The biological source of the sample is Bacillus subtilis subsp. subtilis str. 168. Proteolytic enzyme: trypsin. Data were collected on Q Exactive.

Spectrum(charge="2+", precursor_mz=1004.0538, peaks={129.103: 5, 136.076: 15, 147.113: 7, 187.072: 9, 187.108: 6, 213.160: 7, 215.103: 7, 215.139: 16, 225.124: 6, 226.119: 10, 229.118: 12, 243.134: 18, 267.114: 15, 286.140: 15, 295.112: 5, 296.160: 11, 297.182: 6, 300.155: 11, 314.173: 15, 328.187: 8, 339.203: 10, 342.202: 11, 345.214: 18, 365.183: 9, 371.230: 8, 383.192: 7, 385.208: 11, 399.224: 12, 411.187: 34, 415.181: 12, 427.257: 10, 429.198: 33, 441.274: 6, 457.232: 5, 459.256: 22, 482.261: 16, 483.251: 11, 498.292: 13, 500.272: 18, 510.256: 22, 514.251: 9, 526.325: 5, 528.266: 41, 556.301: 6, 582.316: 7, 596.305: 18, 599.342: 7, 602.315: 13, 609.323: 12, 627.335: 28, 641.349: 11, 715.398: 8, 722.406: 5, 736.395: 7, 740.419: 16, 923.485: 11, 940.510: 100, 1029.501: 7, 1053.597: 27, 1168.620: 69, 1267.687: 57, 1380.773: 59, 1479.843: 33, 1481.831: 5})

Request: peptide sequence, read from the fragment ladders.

In neutral form, the 2+ precursor at m/z 1004.0538 has a mass of 2006.093 Da.

Here is the y series, read from the C-terminus and starting from water plus a proton (19.018):
y1 147.113: +128.095 = K
y3 345.214: +198.101 = a gap that could be P + T
y4 459.256: +114.042 = N
y5 602.315: +143.059 = E(+14.02)
y6 715.398: +113.083 = L/I
y8 940.510: +225.112 = a gap that could be P + Q
y9 1053.597: +113.087 = L/I
y10 1168.620: +115.023 = D
y11 1267.687: +99.067 = V
y12 1380.773: +113.086 = L/I
y13 1479.843: +99.070 = V
Gap between the last y ion and the whole peptide (MH+): 527.26 = unidentified residues

b ions read from the N-terminal end; the starting point is a proton (1.007):
b2 243.134: +242.127 = a gap that could be E + L/I, or K + N
b3 314.173: +71.039 = A
b4 429.198: +115.025 = D
b5 528.266: +99.068 = V
b6 627.335: +99.069 = V
b7 740.419: +113.084 = L/I

Reading, N- to C-terminus: <242.127>ADVVLVDL<225.112>LE[Methyl]N<198.101>K (unresolved stretches are given as masses). Any L could be I.

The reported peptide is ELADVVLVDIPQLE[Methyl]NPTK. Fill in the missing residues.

242.127 Da is EL, whose residues add up to 242.127.
225.112 Da is PQ, whose residues add up to 225.111.
198.101 Da is PT, whose residues add up to 198.100.
Peptide mass: 2006.094 Da (calculated).

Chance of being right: 0.90
Assigned peaks: y1 at 147.113, y3 at 345.214, y4 at 459.256, y5 at 602.315, y6 at 715.398, y8 at 940.510, y9 at 1053.597, y10 at 1168.620, y11 at 1267.687, y12 at 1380.773, y13 at 1479.843, b2 at 243.134, b3 at 314.173, b4 at 429.198, b5 at 528.266, b6 at 627.335, b7 at 740.419, y1-H2O at 129.103, y3-NH3 at 328.187, y8-NH3 at 923.485, b2-H2O at 225.124, b3-H2O at 296.160, b4-H2O at 411.187, b5-H2O at 510.256, b6-H2O at 609.323, b7-H2O at 722.406, a2 at 215.139, a5 at 500.272, a6 at 599.342, int(AD) at 187.072, int(DV-CO) at 187.108, int(VL) at 213.160, int(DV) at 215.103, int(PQ) at 226.119, int(DI) at 229.118, int(ADV) at 286.140, int(LAD) at 300.155, int(IPQ) at 339.203, int(QLE[Methyl]) at 385.208, int(LADV) at 399.224, int(DVVL) at 427.257, int(LVDI) at 441.274, int(PQLE[Methyl]) at 482.261, int(PQLE[Methyl]N) at 596.305